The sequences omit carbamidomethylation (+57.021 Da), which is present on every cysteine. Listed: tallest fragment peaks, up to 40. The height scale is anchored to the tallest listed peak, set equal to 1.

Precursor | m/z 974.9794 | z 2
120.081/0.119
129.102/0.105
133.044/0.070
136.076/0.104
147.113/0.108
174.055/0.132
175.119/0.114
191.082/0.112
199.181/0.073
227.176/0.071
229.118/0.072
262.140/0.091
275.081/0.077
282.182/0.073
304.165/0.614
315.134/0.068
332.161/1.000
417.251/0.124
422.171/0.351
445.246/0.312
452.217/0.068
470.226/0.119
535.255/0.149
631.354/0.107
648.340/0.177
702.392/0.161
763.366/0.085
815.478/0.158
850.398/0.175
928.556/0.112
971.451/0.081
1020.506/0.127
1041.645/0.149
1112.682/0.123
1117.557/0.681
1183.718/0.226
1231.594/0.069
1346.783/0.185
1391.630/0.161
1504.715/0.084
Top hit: W(diox)LLLCNPGLSDLICDK
Assignment confidence: very likely, 90%
Molecular formula: C85H137N21O27S2
Explained intensity: 72%
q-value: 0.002
Order not fixed by the main ion series: W1-L2, G8-L9
Fragment assignments: y1-H2O = 129.102 | immonium C(cam) = 133.044 | y1 = 147.113 | a1 = 191.082 | internal LL-CO = 199.181 | internal LL = 227.176 | internal DL = 229.118 | y2 = 262.140 | internal CN = 275.081 | a2 = 304.165 | b2 = 332.161 | a3 = 417.251 | y3 = 422.171 | b3 = 445.246 | internal PGLSD = 470.226 | y4 = 535.255 | y5 = 648.340 | y6 = 763.366 | y7 = 850.398 | y9 = 1020.506 | y10 = 1117.557 | y11 = 1231.594 | y12 = 1391.630 | y13 = 1504.715

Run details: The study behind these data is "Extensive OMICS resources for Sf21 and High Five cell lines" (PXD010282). Species in the dataset: Spodoptera frugiperda and Trichoplusia ni. Sample conditions: strain: Sf21; material: cells; extract: tryptic peptides, high pH reversed-phase prefractionated; method: MaxQuant Andromeda peak list, HCD FTMS. Peptides were generated by digestion with trypsin. Note that fragments of known charge are reported as if singly charged.